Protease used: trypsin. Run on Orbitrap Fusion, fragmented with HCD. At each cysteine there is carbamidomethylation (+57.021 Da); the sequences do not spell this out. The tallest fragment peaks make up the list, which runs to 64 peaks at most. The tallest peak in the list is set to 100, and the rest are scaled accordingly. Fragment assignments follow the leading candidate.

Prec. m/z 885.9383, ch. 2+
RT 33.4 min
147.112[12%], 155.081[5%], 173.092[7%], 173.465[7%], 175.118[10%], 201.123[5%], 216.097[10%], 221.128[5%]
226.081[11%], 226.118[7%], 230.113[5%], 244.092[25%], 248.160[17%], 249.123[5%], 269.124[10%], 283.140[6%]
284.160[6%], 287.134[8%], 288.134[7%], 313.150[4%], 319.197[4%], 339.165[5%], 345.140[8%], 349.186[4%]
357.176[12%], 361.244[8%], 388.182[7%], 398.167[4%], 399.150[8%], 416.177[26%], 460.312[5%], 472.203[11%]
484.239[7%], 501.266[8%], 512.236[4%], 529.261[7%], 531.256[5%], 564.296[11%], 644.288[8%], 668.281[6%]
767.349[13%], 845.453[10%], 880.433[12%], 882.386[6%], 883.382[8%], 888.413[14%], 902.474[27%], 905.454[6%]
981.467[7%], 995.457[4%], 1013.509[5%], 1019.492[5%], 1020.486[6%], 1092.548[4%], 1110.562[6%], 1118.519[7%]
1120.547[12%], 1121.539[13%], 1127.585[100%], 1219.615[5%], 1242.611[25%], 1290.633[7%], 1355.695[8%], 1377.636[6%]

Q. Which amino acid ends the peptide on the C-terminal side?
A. K = lysine.

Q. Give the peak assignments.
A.
1127.585: y10
902.474: y8
416.177: b4
244.092: internal NE
1242.611: y11
248.160: y2
147.112: y1
357.176: internal NEL
472.203: internal NELD
226.081: internal NE-H2O
564.296: y10(2+)
845.453: y7
216.097: internal TN
269.124: b3-H2O
287.134: b3
361.244: y3
501.266: a5
1355.695: y12
399.150: b4-NH3
644.288: b6
345.140: internal TNE
529.261: b5
388.182: a4
226.118: internal PQ
173.092: b2
1110.562: y10-NH3
283.140: internal PQG
668.281: internal PQGPCQ
155.081: b2-H2O
460.312: y4
339.165: internal NEL-H2O
1013.509: y9-NH3
398.167: b4-H2O
512.236: b5-NH3

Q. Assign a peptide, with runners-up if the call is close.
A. ATNELDPQGPCQVITK (confidence 0.99)

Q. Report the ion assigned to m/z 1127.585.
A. The ion y10 accounts for m/z 1127.585: the last 10 residues (PQGPCQVITK), charge 1+.

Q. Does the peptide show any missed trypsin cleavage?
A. It has none.